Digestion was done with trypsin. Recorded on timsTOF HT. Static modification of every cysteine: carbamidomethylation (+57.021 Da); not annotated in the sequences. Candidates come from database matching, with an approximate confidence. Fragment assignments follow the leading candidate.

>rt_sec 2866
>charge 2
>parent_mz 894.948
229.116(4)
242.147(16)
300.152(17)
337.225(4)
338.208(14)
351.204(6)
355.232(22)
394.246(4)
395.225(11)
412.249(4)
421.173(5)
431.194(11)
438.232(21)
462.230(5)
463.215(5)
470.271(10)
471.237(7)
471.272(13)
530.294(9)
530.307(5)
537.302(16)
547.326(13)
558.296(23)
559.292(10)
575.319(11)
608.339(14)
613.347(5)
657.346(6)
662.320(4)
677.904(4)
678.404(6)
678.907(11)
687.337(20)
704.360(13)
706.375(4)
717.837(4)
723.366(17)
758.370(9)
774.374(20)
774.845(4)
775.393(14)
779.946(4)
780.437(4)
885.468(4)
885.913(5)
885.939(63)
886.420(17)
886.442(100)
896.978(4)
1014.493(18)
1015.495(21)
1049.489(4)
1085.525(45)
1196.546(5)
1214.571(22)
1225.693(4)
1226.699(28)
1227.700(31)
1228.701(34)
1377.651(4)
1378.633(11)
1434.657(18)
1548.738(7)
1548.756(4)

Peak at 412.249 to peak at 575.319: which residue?
That is a gap of 163.070, so it matches tyrosine (Y) (residue mass 163.063).

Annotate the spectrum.
b2 at 242.147; b3-H2O at 337.225; b3-NH3 at 338.208; y3 at 351.204; b3 at 355.232; b4-H2O at 394.246; b4-NH3 at 395.225; b4 at 412.249; GYEA internal at 421.173; y4 at 438.232; LGYE internal at 463.215; y5 at 537.302; a5 at 547.326; b5-NH3 at 558.296; b5 at 575.319; y6 at 608.339; b6-NH3 at 687.337; b6 at 704.360; y13^2+ at 717.837; y7 at 723.366; b7-NH3 at 758.370; y14^2+ at 774.374; b7 at 775.393; precursor-H2O^2+ at 885.939; y8 at 886.420; precursor-H2O^2+ iso1 at 886.442; y9 at 1014.493; y9 iso1 at 1015.495; b9-NH3 at 1049.489; y10 at 1085.525; y11-H2O at 1196.546; y11 at 1214.571; y12 at 1377.651; y13 at 1434.657

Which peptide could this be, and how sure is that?
QLLGYEAQYDAVSGFK
Assignment confidence: very strong

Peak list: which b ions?
b2, b3, b4, b5, b6 and b7.